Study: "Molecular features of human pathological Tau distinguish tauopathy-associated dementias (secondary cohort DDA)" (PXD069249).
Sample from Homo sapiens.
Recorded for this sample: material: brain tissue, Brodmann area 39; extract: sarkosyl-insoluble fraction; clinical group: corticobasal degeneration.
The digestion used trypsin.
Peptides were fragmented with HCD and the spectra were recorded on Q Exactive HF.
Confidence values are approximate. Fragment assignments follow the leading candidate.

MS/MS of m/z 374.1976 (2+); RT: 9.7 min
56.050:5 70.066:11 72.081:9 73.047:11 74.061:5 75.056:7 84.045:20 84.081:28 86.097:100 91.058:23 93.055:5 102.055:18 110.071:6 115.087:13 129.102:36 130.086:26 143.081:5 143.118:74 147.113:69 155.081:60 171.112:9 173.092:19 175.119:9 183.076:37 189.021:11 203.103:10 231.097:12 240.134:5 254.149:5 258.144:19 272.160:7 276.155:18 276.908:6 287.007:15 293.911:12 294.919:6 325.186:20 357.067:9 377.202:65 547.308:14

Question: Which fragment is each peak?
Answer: y1 147.113, y2 276.155, y3 377.202, y5 547.308, y1-H2O 129.102, y1-NH3 130.086, y2-H2O 258.144, b2-H2O 183.076, a1 102.055, a2 173.092, int. GI-CO 143.118, int. GI 171.112, int. TE-CO 203.103, int. TE 231.097, int. GIT-H2O 254.149, int. GIT 272.160, immonium T 74.061, immonium E-H2O 84.045, immonium K-NH3 84.081, immonium L/I 86.097

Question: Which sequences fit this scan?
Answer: EAGITEK (98%)